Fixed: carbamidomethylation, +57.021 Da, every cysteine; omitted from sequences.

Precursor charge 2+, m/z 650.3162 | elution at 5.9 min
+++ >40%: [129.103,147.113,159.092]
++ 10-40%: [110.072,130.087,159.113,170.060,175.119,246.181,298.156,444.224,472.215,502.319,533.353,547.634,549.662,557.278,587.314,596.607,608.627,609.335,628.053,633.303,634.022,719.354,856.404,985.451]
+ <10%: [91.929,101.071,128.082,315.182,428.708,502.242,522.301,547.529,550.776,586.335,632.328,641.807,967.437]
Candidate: WKEHGCQQVK (0.99)
Modified residues: only the fixed ones | Chemical formula: C56H86N18O16S | Calculated mass: 1298.6190 Da | Share of listed intensity explained: 52% | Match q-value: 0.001 | Protein match: Protein-glutamine gamma-glutamyltransferase 2 (Tgm2, P21981) | Observed mass: 1298.618 Da
Fragment annotation: 129.103 (y1-H2O+), 159.092 (Imm-W), 147.113 (y1+), 130.087 (y1-NH3+), 298.156 (b2-NH3+), 719.354 (y6+), 856.404 (y7+), 985.451 (y8+), 444.224 (b3+), 246.181 (y2+), 110.072 (Imm-H), 557.278 (y9++), 315.182 (b2+), 428.708 (y7++), 101.071 (Imm-Q), 641.807 (parent-NH3++), 967.437 (y8-H2O+)

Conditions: The sample was obtained from Mus musculus. Experimental condition: strain: GAN-KP gastric cancer cells; material: extracellular vesicles from conditioned medium. Proteolysis was carried out with trypsin. Instrument | Q Exactive.